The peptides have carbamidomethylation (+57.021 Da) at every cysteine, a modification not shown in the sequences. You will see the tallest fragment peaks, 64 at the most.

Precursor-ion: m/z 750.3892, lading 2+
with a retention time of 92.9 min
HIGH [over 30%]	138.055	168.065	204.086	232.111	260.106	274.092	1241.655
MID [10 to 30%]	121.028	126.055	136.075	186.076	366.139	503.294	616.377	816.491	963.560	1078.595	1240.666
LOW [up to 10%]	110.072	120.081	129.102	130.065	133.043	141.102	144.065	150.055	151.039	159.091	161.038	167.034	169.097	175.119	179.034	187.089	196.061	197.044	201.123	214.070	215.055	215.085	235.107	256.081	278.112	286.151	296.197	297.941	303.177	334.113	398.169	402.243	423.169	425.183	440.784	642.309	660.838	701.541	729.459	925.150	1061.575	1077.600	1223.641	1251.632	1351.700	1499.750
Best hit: CVYNFSILTVQR
Chance of being right: 99%
Mods: only the fixed ones; Matched intensity: 43%; Bond coverage: 10 of 11; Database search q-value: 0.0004; Protein match: Lipocalin/cytosolic fatty-acid binding domain-containing protein (LOC100050100, A0A9L0RPN5); Position in protein: 90-101
Fragment ions: y1 = 175.119 | y2 = 303.177 | y3 = 402.243 | y4 = 503.294 | y5 = 616.377 | y6 = 729.459 | y7 = 816.491 | y8 = 963.560 | y9 = 1077.600 | y10 = 1240.666 | b2 = 260.106 | b3 = 423.169 | y2-NH3 = 286.151 | y10-NH3 = 1223.641 | a1 = 133.043 | a2 = 232.111 | int. SI = 201.123 | int. FS = 235.107 | int. YN = 278.112 | int. YNF = 425.183 | imm F = 120.081 | imm Y = 136.075

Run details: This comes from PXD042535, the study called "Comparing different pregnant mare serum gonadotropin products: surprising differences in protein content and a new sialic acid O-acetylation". The biological source of the sample is Equus caballus. Recorded for this sample: material: pregnant mare serum gonadotropin product; product: company D. For digestion, trypsin was used. The instrument in this experiment was Q Exactive.